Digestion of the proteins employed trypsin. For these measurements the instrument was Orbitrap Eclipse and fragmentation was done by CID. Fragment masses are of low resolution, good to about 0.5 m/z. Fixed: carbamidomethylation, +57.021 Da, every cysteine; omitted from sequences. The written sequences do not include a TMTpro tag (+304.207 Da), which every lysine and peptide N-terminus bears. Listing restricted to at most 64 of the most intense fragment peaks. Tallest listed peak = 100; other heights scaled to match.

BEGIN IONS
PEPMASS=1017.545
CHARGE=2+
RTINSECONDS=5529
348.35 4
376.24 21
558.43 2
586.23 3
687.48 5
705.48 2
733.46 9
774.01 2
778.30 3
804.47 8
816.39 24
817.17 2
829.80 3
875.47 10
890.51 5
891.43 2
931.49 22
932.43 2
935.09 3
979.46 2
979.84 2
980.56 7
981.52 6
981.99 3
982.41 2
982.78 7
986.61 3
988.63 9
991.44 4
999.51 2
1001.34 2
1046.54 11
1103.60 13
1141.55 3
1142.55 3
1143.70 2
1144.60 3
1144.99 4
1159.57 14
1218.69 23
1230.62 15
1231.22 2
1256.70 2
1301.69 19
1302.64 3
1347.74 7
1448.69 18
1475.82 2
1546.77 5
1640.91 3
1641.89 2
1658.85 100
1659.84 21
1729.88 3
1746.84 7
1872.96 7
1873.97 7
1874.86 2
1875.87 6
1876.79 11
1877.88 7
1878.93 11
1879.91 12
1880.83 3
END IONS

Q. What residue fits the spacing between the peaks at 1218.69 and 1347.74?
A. The gap equals 129.05 and corresponds to glutamate (E), which has a residue mass of 129.04.

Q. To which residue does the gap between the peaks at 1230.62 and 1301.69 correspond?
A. The gap comes to 71.07. The residue that fits is alanine (A), residue mass 71.04.

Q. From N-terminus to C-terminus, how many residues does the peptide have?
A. 16 amino acid residues.

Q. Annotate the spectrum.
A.
348.35: a1
376.24: b1
558.43: a3
687.48: y6
705.48: a4
733.46: b4
804.47: b5
816.39: y7
875.47: b6
931.49: y8
932.43: y8 M+1
988.63: b7
1046.54: y9
1103.60: b8
1141.55: y10-H2O
1142.55: y10-NH3
1143.70: y10-NH3 M+1
1159.57: y10
1218.69: b9
1230.62: y11
1301.69: y12
1302.64: y12 M+1
1347.74: b10
1448.69: y13
1475.82: b11
1546.77: b12
1640.91: y15-H2O
1658.85: y15
1659.84: y15 M+1
1729.88: b14-NH3
1746.84: b14

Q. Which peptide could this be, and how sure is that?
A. {"APLFAALDDEQAAELR": "99%"}